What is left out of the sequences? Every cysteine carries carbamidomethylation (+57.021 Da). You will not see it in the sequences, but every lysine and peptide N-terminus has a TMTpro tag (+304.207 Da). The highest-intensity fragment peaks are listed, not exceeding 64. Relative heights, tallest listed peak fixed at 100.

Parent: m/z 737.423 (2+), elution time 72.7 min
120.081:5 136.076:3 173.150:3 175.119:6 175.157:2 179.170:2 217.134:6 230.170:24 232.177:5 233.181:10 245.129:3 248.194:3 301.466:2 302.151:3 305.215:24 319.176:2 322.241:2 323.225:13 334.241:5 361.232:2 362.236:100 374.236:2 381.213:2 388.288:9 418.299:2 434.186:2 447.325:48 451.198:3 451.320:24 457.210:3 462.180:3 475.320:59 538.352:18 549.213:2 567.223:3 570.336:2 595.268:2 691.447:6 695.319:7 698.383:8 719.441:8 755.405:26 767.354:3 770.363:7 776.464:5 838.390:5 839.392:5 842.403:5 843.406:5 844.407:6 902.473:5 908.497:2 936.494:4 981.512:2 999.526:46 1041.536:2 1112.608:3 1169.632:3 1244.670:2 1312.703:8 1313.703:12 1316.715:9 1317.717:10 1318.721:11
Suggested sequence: GLPFGCSK
Chance of being right: 0.99
Alternatives: none close
Mods: only the fixed ones
Formula: C54[13C]14H110N12[15N]4O17S
Theoretical neutral mass: 1472.8307 Da
Explained intensity: 67%
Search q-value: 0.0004
Measured neutral mass: 1472.831 Da
Fragment annotation:
| m/z | ion |
|---|---|
| 451.320 | y1 |
| 538.352 | y2 |
| 698.383 | y3 |
| 755.405 | y4 |
| 902.473 | y5 |
| 999.526 | y6 |
| 1112.608 | y7 |
| 362.236 | b1 |
| 475.320 | b2 |
| 719.441 | b4 |
| 776.464 | b5 |
| 936.494 | b6 |
| 981.512 | y6-H2O |
| 334.241 | a1 |
| 447.325 | a2 |
| 691.447 | a4 |
| 908.497 | a6 |
| 217.134 | PF-CO internal |
| 245.129 | PF internal |
| 302.151 | PFG internal |
| 462.180 | PFGC internal |
| 549.213 | PFGCS internal |
| 120.081 | imm F |
| 305.215 | intact tag |

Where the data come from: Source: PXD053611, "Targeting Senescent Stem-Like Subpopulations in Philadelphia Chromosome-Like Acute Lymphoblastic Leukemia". The sample analysed here came from Mus musculus. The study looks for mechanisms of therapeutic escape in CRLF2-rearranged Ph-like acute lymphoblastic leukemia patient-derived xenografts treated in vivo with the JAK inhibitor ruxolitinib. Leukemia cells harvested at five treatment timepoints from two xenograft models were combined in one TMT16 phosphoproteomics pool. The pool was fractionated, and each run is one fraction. Experimental condition: run type: fraction series; material: leukemia cells from xenograft; health: CRLF2-rearranged Ph-like B-cell acute lymphoblastic leukemia; treatment: ruxolitinib in vivo; extract: TiO2 phosphopeptide enrichment; mixed channels: ruxolitinib 0, 3, 7, 28, 56 days in two xenograft models; fraction: 19. Protein cleavage by trypsin. Spectra were recorded on Q Exactive HF using HCD fragmentation.